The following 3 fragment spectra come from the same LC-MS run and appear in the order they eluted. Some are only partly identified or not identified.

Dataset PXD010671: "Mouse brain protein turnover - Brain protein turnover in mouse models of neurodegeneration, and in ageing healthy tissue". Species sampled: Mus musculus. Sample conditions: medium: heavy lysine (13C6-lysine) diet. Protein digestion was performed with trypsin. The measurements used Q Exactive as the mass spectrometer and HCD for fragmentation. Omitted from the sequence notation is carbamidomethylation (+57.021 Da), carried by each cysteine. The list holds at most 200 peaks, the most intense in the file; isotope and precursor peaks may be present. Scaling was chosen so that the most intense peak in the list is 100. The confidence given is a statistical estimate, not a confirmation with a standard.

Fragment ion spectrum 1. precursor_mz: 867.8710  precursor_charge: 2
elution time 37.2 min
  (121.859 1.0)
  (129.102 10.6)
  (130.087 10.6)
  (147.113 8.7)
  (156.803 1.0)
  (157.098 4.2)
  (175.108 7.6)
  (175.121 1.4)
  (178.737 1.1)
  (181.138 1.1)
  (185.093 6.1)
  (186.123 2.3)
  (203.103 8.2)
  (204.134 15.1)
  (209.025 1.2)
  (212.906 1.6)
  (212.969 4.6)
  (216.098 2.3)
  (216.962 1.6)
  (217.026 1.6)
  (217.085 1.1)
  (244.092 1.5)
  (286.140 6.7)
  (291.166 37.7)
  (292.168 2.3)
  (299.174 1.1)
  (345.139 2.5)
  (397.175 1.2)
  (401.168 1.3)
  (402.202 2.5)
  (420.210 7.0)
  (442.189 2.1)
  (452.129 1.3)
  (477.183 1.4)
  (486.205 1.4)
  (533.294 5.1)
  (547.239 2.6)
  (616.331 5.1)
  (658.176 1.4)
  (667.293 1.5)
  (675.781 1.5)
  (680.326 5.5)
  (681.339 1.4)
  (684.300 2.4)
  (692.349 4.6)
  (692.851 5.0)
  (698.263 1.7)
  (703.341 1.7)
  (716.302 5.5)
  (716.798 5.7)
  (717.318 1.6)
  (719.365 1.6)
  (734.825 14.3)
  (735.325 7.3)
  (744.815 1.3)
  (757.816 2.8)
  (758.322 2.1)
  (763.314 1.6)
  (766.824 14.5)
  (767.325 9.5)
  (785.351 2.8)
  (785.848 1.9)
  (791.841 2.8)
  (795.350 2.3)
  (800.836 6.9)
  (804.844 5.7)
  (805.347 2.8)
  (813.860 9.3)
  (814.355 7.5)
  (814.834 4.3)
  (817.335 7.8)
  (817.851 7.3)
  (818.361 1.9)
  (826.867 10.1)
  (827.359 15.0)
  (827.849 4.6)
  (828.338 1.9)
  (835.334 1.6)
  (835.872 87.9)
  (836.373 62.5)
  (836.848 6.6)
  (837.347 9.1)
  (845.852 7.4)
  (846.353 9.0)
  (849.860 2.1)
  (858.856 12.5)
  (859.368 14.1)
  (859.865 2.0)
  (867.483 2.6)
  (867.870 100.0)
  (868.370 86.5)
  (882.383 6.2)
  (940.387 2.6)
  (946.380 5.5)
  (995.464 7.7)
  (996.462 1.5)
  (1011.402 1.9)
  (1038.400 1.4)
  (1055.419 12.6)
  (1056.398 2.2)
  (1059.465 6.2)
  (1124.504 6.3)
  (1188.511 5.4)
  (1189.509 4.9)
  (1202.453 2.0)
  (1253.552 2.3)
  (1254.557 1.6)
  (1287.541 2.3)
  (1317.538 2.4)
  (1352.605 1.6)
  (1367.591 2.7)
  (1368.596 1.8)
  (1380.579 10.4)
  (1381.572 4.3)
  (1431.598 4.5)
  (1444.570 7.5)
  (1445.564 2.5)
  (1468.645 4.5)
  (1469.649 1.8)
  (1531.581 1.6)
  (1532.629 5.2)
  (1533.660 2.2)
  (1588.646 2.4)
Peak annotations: 147.113 [y1], 204.134 [y2], 291.166 [y3], 420.210 [y4], 533.294 [y5], 680.326 [y6], 795.350 [y7], 946.380 [y8], 1059.465 [y9], 1188.511 [y10], 1317.538 [y11], 1431.598 [y12], 716.302 [y12^2+], 1532.629 [y13], 766.824 [y13^2+], 817.335 [y14^2+], 203.103 [b2], 547.239 [b5], 940.387 [b8], 1055.419 [b9], 1202.453 [b10], 1444.570 [b12], 1531.581 [b13], 1588.646 [b14], 129.102 [y1-H2O], 130.087 [y1-NH3], 186.123 [y2-H2O], 402.202 [y4-H2O], 616.331 [y6-CH4SO], 882.383 [y8-CH4SO], 995.464 [y9-CH4SO], 1124.504 [y10-CH4SO], 1253.552 [y11-CH4SO], 1367.591 [y12-CH4SO], 684.300 [y12-CH4SO^2+], 1468.645 [y13-CH4SO], 734.825 [y13-CH4SO^2+], 757.816 [y13-H2O^2+], 785.351 [y14-CH4SO^2+], 185.093 [b2-H2O], 286.140 [b3-H2O], 401.168 [b4-NH3], 1038.400 [b9-NH3], 1380.579 [b12-CH4SO], 175.108 [a2], 835.872 [precursor-CH4SO^2+], 858.856 [precursor-H2O^2+], 859.368 [precursor-NH3^2+], 867.870 [precursor^2+], 216.098 [int TN], 244.092 [int NE], 345.139 [int TNE], 292.168 [y3 13C], 716.798 [y12^2+ 13C], 735.325 [y13-CH4SO^2+ 13C], 758.322 [y13-H2O^2+ 13C], 767.325 [y13^2+ 13C], 785.848 [y14-CH4SO^2+ 13C], 836.373 [precursor-CH4SO^2+ 13C], 859.865 [precursor-NH3^2+ 13C], 868.370 [precursor^2+ 13C], 996.462 [y9-CH4SO 13C], 1189.509 [y10 13C], 1254.557 [y11-CH4SO 13C], 1368.596 [y12-CH4SO 13C], 1381.572 [b12-CH4SO 13C], 1445.564 [b12 13C], 1469.649 [y13-CH4SO 13C]
Best candidate: TTTNEELEDM(ox)LESGK with a sodium ion in place of a proton (+21.982 Da); the site is not settled - 0.90
Protein's organism: Mus musculus; Observed mass: 1733.727 Da

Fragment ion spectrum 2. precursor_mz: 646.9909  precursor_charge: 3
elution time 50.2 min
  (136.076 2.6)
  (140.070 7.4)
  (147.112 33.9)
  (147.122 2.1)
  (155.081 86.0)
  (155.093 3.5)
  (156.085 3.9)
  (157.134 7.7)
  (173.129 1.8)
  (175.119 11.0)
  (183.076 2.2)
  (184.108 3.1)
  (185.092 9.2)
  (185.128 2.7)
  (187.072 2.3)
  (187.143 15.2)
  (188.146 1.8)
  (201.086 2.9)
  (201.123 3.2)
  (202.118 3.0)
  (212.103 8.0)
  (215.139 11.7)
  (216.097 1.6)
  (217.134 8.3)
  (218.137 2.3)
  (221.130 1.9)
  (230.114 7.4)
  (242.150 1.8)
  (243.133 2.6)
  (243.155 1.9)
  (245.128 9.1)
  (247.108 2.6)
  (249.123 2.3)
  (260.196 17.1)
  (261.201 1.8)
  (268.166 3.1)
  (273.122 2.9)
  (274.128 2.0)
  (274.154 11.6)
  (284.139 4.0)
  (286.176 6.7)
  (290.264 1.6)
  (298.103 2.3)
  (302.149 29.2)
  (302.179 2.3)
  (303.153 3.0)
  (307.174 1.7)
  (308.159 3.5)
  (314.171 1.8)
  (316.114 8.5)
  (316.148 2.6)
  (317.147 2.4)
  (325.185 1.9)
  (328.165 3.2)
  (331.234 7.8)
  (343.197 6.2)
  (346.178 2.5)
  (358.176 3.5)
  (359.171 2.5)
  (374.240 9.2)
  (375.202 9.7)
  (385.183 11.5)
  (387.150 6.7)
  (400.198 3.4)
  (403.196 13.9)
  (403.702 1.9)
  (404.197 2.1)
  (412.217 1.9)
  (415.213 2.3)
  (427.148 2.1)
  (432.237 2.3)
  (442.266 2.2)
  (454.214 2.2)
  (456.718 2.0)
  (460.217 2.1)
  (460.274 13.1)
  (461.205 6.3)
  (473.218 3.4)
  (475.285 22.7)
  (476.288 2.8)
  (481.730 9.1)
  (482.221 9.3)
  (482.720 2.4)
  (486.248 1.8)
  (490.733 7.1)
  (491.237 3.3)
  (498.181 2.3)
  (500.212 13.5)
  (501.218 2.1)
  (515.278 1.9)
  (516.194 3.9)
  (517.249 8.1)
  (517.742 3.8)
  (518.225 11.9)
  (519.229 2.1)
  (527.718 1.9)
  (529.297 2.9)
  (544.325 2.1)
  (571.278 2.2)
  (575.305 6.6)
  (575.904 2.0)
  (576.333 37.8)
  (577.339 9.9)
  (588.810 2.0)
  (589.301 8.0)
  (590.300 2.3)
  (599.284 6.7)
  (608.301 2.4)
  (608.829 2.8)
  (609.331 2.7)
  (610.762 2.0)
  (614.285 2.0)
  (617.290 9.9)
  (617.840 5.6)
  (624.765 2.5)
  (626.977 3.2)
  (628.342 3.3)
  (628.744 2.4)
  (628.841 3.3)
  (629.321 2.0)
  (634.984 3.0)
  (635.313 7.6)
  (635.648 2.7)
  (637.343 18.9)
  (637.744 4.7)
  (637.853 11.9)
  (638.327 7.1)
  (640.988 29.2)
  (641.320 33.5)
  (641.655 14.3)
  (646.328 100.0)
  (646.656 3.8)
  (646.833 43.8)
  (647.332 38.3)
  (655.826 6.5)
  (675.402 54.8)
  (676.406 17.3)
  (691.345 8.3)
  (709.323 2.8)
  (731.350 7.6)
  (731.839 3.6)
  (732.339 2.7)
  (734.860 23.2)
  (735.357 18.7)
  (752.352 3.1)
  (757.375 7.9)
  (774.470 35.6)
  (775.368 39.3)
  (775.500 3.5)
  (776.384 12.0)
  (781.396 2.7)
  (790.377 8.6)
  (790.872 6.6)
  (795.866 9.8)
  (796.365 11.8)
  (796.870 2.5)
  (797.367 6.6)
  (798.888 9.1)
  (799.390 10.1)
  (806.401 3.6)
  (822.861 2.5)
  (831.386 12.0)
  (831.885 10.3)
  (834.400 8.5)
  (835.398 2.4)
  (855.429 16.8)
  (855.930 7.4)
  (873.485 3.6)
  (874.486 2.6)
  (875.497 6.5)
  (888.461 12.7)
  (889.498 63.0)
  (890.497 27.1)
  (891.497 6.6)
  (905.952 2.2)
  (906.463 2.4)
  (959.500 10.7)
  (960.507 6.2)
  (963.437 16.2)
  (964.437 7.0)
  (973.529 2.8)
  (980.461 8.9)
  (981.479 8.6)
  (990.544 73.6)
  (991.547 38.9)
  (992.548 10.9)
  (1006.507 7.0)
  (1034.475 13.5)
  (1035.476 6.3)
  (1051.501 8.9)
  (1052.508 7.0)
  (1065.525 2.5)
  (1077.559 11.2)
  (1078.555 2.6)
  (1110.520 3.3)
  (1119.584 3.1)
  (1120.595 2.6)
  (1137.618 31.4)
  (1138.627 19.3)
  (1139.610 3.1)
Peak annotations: 147.112 [y1], 260.196 [y2], 331.234 [y3], 460.274 [y4], 575.305 [y5], 888.461 [y8], 959.500 [y9], 1110.520 [y10], 655.826 [y12^2+], 691.345 [y13^2+], 734.860 [y14^2+], 798.888 [y15^2+], 855.429 [y16^2+], 905.952 [y17^2+], 230.114 [b2], 343.197 [b3], 629.321 [b6], 980.461 [b9], 1051.501 [b10], 442.266 [y4-H2O], 757.375 [y7-H2O], 790.377 [y15-NH3^2+], 212.103 [b2-H2O], 325.185 [b3-H2O], 963.437 [b9-NH3], 1034.475 [b10-NH3], 202.118 [a2], 640.988 [precursor-H2O^3+], 298.103 [int EAD-H2O], 314.171 [int AIE], 316.114 [int EAD], 387.150 [int ADEA], 261.201 [y2 13C], 641.320 [precursor-H2O^3+ 13C], 641.655 [precursor-H2O^3+ 13C2], 735.357 [y14^2+ 13C], 790.872 [y15-NH3^2+ 13C], 799.390 [y15^2+ 13C], 855.930 [y16^2+ 13C], 960.507 [y9 13C], 964.437 [b9-NH3 13C], 1035.476 [b10-NH3 13C], 1052.508 [b10 13C]
Best candidate: QTLQSATVEAIEADEAIK + a sodium ion in place of a proton (+21.982 Da) (site open) - 0.90
Protein's organism: Mus musculus; Observed mass: 1937.951 Da

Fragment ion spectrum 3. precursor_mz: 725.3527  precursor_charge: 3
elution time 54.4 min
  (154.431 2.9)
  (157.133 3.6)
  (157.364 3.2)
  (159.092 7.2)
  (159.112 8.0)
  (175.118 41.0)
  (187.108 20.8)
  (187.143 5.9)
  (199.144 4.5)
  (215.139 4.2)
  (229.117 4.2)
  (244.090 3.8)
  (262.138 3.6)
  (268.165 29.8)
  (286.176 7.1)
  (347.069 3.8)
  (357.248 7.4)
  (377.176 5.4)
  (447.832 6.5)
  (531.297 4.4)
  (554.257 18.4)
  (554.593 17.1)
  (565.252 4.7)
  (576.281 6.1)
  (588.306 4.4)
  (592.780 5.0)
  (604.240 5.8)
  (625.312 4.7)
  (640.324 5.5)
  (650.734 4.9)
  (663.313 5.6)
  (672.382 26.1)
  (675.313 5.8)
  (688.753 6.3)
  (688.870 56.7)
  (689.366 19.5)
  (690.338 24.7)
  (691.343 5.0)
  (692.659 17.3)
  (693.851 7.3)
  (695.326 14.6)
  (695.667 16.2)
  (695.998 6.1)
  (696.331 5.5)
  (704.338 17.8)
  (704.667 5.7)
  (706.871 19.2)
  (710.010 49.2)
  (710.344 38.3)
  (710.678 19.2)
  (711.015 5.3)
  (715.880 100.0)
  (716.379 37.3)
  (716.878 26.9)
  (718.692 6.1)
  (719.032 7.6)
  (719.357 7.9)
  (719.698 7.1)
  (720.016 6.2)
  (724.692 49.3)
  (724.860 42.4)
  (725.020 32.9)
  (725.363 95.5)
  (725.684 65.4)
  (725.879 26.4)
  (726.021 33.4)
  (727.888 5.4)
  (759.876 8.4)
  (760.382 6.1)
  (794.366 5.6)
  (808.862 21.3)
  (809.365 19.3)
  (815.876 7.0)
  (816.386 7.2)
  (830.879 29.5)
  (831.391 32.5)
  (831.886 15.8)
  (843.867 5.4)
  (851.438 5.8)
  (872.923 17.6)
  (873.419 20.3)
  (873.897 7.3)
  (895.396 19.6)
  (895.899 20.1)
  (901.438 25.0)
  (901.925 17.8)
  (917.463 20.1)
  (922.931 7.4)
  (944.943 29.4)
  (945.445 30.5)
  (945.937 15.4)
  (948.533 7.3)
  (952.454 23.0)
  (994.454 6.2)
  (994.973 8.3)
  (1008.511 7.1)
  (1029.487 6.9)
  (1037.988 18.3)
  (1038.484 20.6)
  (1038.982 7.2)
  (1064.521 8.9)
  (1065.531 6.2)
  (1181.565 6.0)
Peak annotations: nothing assigned
Best candidate: no confident match
Observed mass: 2173.036 Da